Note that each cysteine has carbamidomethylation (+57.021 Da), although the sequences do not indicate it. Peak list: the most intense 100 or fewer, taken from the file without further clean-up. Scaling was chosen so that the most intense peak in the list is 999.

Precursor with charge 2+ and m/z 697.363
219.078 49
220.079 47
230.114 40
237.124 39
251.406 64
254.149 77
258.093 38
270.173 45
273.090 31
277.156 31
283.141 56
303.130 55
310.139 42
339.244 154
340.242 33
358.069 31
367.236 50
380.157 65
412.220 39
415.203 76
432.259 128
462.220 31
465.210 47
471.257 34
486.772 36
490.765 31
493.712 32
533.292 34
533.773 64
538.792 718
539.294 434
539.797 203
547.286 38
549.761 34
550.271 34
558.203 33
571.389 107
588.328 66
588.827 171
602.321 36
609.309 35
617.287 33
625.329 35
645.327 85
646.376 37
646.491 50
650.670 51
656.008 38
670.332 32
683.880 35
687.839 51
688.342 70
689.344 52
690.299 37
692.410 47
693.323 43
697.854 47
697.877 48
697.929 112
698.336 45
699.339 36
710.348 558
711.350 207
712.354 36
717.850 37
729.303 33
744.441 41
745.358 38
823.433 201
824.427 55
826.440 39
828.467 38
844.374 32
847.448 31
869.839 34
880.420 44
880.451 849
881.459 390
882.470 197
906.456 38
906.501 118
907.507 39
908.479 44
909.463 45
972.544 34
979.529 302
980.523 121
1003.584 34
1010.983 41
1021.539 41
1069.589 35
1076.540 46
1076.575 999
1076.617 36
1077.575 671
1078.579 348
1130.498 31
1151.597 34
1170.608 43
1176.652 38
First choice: SMVPVGIYDSLGR - 0.99
PTMs: none
Formula: C61H100N16O19S
Monoisotopic mass: 1392.7071 Da
Matched intensity: 66%
Neutral mass: 1392.711 Da
Cleavage: one end was not made by the enzyme
Residues whose order the peaks leave open: S1-M2, S10-R13
Fragment ions: 1076.575 = y10, 880.451 = y8, 538.792 = y10++, 1077.575 = y10 13C, 710.348 = y6, 539.294 = y10++ 13C, 881.459 = y8 13C, 1078.579 = y10 13C2, 979.529 = y9, 711.350 = y6 13C, 539.797 = y10++ 13C2, 823.433 = y7, 882.470 = y8 13C2, 432.259 = y4, 645.327 = y12-NH3++, 254.149 = int. PVG, 415.203 = b4, 588.328 = y11++, 367.236 = int. PVGI, 219.078 = b2, 693.323 = y6-NH3, 412.220 = y7++, 547.286 = y5, 712.354 = y6 13C2, 847.448 = b8, 277.156 = int. IY

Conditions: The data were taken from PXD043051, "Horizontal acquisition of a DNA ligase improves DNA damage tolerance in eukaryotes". Species of origin: Adineta vaga. The enzyme used for digestion was trypsin. MS used: timsTOF Pro.